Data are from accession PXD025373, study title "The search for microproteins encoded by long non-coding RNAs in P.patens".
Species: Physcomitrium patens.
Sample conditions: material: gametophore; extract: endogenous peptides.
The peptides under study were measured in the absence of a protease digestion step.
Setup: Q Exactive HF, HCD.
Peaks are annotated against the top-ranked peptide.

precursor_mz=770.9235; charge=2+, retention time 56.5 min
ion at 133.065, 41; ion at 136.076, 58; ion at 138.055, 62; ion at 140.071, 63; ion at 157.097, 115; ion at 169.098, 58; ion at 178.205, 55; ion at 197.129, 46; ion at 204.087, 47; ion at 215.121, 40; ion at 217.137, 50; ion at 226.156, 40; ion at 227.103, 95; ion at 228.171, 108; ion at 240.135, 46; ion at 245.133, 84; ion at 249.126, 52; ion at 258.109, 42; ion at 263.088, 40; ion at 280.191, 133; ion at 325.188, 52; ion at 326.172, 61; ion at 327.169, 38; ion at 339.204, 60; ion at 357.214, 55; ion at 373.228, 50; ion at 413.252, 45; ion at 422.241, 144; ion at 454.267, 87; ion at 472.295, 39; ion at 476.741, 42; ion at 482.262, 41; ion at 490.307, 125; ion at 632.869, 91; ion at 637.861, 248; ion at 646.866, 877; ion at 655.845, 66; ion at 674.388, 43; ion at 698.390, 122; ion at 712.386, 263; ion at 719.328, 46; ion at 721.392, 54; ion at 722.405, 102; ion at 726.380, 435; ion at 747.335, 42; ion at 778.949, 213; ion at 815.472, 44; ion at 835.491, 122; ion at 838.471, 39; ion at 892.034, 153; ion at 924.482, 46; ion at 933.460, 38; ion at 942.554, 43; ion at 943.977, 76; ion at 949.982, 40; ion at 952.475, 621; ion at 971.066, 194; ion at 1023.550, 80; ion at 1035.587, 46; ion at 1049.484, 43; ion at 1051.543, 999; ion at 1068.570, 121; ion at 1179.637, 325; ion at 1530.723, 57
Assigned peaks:
internal IM-28	217.137
internal PE	227.103
internal VK	228.171
internal IM	245.133
y2	249.126
internal PEV	326.172
internal EVK-18	339.204
internal EVK	357.214
internal KIM	373.228
b3	413.252
internal PEVK	454.267
y4-18	472.295
b8^2+	476.741
y4	490.307
b11-18^2+	637.861
b11^2+	646.866
internal PEVKIM	698.390
b12^2+	712.386
b6	726.380
y7	815.472
a8	924.482
b8	952.475
y9-18	1023.550
b9	1051.543
b10	1179.637
Matches: {"(ac)-TIRSPEPEVKIMV": "very high"}
PTMs: acetylation on the N-terminus; Precursor mass error: -0.4 ppm; Explained intensity: 64%; Bonds covered: 7 of 12; From protein: Photosystem I P700 chlorophyll a apoprotein A1 (psaA, Q8MFA3); Position in protein: 2-14; Species: Physcomitrium patens; Stretches of unproven order: T1-R3, S4-E6, P7-E8